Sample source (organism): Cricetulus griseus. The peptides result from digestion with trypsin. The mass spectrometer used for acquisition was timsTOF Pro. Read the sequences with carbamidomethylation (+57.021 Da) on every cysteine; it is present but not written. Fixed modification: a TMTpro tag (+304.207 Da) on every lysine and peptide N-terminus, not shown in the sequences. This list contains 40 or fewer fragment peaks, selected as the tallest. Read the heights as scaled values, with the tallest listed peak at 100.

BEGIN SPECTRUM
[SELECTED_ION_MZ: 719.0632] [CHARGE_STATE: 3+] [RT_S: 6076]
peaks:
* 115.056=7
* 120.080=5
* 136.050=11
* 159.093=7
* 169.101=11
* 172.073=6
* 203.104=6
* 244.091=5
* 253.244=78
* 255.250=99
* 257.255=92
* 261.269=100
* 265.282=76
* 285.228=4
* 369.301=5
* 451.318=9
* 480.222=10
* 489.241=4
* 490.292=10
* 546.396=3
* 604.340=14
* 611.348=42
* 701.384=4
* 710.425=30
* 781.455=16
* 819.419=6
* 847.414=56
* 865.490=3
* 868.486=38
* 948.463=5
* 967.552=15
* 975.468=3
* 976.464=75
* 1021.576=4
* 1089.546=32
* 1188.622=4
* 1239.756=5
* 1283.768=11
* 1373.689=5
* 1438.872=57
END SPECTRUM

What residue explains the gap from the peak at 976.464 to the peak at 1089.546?
The two peaks differ by 113.082; this matches leucine or isoleucine (L/I), residue mass 113.084.

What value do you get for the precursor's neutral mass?
From (m/z − 1.00728) × 3 we get 2154.168 Da.

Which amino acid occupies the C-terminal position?
The residue is lysine (K).

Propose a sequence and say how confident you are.
GQGGNEELVVSAVCK (very strong, 99%)

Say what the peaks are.
451.318 y1
490.292 b2
604.340 b4
611.348 y2
710.425 y3
781.455 y4
847.414 b6
868.486 y5
948.463 a7
967.552 y6
976.464 b7
1089.546 b8
1188.622 b9

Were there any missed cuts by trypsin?
There are none.

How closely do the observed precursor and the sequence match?
+3.6 ppm, based on a calculated m/z of 719.0606.

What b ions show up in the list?
b2, b4, b6, b7, b8 and b9.

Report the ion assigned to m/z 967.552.
The m/z 967.552 peak is y6, meaning the last 6 residues (VSAVCK), charge 1+.